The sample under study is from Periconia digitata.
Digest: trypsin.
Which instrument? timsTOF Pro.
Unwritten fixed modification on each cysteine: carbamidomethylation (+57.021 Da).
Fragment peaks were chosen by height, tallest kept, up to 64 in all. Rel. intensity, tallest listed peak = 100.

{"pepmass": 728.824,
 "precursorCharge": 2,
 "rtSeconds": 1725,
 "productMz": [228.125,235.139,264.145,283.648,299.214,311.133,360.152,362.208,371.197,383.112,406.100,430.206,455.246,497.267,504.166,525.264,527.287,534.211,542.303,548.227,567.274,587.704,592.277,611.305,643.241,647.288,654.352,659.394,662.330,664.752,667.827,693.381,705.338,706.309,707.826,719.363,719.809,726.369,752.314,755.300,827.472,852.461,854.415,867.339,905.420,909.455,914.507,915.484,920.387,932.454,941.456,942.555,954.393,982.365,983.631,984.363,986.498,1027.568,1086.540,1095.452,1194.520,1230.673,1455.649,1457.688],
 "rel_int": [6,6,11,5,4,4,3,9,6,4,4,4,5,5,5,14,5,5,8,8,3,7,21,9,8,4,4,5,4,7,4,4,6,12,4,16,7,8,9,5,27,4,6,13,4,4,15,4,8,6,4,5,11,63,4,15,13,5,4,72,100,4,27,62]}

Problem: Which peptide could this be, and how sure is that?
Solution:
  YVVLDDCWSSGR, 99%

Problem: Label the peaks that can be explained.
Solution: 362.208 b3, 548.227 y9^2, 592.277 y5, 647.288 y11^2, 705.338 b6, 752.314 y6, 867.339 y7, 982.365 y8, 1095.452 y9, 1194.520 y10

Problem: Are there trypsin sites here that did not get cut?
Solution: None.

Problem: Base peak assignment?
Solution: Peak at m/z 1194.520, assigned y10: the last 10 residues (VLDDCWSSGR), charge 1+.